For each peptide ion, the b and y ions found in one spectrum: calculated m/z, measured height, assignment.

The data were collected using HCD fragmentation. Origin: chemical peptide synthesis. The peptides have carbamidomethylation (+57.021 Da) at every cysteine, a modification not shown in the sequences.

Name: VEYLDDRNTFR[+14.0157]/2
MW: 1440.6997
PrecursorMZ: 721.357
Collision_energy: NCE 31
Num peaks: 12
189.135 32 y1
229.118 25 b2
336.203 3 y2
354.201 77 y5^2
392.182 17 b3
411.714 100 y6^2
525.770 3 y8^2
551.294 3 y4
607.302 89 y9^2
671.823 4 y10^2
707.395 3 y5
1253.580 15 b10

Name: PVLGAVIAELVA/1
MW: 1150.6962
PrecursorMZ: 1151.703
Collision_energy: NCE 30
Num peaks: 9
197.128 23 b2
310.213 19 b3
367.234 21 b4
438.271 80 b5
537.340 100 b6
650.424 43 b7
721.461 30 b8
850.503 52 b9
963.587 26 b10

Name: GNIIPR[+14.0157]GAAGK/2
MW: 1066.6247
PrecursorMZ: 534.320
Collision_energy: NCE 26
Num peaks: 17
147.113 5 y1
172.072 20 b2
204.134 9 y2
275.171 3 y3
285.156 64 b3
335.703 8 y7^2
392.245 18 y8^2
398.240 12 b4
448.787 18 y9^2
505.809 8 y10^2
665.409 1 b6
670.399 100 y7
783.484 31 y8
793.468 6 b8
864.505 10 b9
896.568 6 y9
921.526 10 b10

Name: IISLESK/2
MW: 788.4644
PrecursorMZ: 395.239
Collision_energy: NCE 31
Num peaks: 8
147.113 8 y1
227.175 11 b2
234.145 61 y2
314.207 3 b3
363.187 19 y3
476.271 9 y4
563.304 100 y5
676.388 31 y6

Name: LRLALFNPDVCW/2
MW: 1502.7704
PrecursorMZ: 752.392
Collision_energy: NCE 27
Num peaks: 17
205.097 17 y1
270.192 2 b2
365.128 100 y2
414.758 2 b7^2
454.314 5 b4
464.196 5 y3
520.798 15 b9^2
567.398 10 b5
570.332 9 b10^2
650.348 7 b11^2
676.276 35 y5
714.466 22 b6
790.319 6 y6
828.509 64 b7
1040.589 58 b9
1139.657 85 b10
1299.688 21 b11

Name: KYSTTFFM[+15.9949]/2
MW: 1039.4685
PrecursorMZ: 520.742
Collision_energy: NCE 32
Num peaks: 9
166.053 100 y1
292.166 4 b2
313.122 53 y2
379.198 4 b3
460.190 6 y3
480.245 5 b4
581.293 7 b5
728.361 18 b6
875.430 10 b7

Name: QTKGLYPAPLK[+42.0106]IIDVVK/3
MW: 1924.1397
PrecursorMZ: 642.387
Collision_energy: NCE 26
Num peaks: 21
147.113 5 y1
246.181 2 y2
345.250 1 y3
394.719 9 b7^2
428.779 3 y7^2
430.237 6 b8^2
460.277 3 y4
478.764 3 b9^2
533.847 100 y9^2
573.361 7 y5
617.892 4 y11^2
620.358 4 b11^2
686.445 14 y6
691.377 10 b6
790.956 1 b14^2
856.550 18 y7
859.467 14 b8
969.634 9 y8
1066.687 40 y9
1069.604 3 b10
1137.724 1 y10

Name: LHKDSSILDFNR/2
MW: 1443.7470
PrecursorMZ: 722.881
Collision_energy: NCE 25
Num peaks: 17
175.119 9 y1
251.150 100 b2
379.245 10 b3
436.230 22 y3
494.272 13 b4
551.257 7 y4
581.304 6 b5
597.809 44 y10^2
664.341 11 y5
666.339 63 y11^2
777.425 6 y6
864.457 10 y7
894.504 5 b8
951.489 25 y8
1009.531 7 b9
1066.516 56 y9
1194.611 84 y10

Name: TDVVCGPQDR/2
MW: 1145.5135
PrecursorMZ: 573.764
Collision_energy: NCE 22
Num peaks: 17
175.119 3 y1
217.082 21 b2
290.146 2 y2
316.150 64 b3
366.658 6 y6^2
415.219 33 b4
416.193 9 y7^2
465.727 23 y8^2
515.257 11 y4
523.240 2 y9^2
572.279 61 y5
575.249 17 b5
632.271 4 b6
732.309 100 y6
831.378 51 y7
857.382 1 b8
930.446 14 y8